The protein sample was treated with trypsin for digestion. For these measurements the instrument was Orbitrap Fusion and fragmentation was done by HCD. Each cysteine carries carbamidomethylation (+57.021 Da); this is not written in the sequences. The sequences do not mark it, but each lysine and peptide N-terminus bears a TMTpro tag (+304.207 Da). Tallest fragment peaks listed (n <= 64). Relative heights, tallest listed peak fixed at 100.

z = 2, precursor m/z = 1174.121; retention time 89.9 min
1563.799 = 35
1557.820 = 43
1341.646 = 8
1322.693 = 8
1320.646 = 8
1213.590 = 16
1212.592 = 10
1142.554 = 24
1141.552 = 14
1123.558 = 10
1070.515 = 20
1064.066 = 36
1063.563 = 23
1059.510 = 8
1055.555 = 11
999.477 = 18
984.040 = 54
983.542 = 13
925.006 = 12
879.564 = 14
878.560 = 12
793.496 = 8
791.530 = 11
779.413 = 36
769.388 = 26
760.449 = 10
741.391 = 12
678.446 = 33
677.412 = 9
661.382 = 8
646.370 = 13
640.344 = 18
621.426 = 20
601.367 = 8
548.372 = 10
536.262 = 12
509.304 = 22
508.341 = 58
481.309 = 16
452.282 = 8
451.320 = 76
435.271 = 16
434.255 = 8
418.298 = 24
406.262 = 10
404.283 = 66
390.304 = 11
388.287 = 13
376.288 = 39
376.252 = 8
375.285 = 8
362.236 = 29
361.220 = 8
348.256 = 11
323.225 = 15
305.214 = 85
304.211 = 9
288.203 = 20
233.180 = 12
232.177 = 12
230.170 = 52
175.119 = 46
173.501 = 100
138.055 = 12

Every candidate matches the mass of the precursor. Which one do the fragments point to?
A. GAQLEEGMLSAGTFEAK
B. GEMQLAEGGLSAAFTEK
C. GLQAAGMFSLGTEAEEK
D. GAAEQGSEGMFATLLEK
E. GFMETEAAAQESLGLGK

Chosen: E (GFMETEAAAQESLGLGK).

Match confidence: high, 99%
Matched peaks: whole tag = 305.21; b1 = 362.24; y1 = 451.32; a2 = 481.31; y2 = 508.34; b2 = 509.30; y3 = 621.43; b3 = 640.34; y4 = 678.45; a4 = 741.39; b4 = 769.39; y5 = 791.53; y6 = 878.56; b6 = 999.48; b7 = 1070.52; b8 = 1141.55; b9 = 1212.59